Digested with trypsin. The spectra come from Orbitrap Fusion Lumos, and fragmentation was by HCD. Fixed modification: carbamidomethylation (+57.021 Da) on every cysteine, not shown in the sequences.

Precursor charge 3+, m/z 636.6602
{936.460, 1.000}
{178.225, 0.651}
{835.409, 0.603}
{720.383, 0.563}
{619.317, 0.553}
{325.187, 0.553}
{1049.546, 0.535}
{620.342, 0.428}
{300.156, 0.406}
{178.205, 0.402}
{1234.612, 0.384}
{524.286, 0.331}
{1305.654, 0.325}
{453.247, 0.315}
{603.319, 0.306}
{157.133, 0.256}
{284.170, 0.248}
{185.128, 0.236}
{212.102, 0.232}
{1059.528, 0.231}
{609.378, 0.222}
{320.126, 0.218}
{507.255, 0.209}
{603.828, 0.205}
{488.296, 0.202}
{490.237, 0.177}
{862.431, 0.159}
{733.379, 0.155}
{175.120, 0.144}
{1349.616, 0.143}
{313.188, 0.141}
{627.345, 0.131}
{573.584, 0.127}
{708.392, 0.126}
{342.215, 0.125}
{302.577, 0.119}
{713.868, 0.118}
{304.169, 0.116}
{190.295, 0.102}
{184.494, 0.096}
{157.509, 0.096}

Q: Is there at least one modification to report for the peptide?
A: Yes. What should be reported: a diglycine remnant of ubiquitin on K16.

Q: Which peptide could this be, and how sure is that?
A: {"LADFGVAGQLTDTMAK[GG]R": "99%"}

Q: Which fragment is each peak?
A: a2 157.133, y1 175.120, b2 185.128, b3 300.156, int DFG 320.126, y3 488.296, b6 603.319, y5 720.383, y6 835.409, y15 2+ 862.431, y7 936.460, y8 1049.546, y10 1234.612, y11 1305.654

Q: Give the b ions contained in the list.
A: b2, b3 and b6.